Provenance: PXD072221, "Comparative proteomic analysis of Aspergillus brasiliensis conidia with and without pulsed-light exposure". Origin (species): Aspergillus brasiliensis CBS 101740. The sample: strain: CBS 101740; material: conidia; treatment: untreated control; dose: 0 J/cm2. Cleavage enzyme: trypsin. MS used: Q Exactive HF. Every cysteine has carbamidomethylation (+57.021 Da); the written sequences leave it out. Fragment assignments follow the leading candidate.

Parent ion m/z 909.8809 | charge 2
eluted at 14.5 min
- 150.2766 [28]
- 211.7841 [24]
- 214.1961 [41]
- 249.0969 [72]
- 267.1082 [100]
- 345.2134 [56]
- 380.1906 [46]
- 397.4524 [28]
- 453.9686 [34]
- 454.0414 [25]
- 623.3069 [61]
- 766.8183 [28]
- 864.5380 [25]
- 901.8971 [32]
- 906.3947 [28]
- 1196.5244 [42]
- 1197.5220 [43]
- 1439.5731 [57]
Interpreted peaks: y(3) +PTK at 345.2134; y(8) at 906.3947; y(13) at 1439.5731; b(2) +EH at 267.1082; b(3) +I at 380.1906; b(2)-H2O at 249.0969
Matches:
  EHIGGCCVNEGCTPTK, probability 90%
PTMs: only the fixed ones | Calculated mass: 1817.7495 Da | Error: -1.2 ppm | Explained intensity: 47% | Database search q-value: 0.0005 | Source protein: FAD/NAD(P)-binding domain-containing protein (ASPBRDRAFT_56657, A0A1L9UDZ1)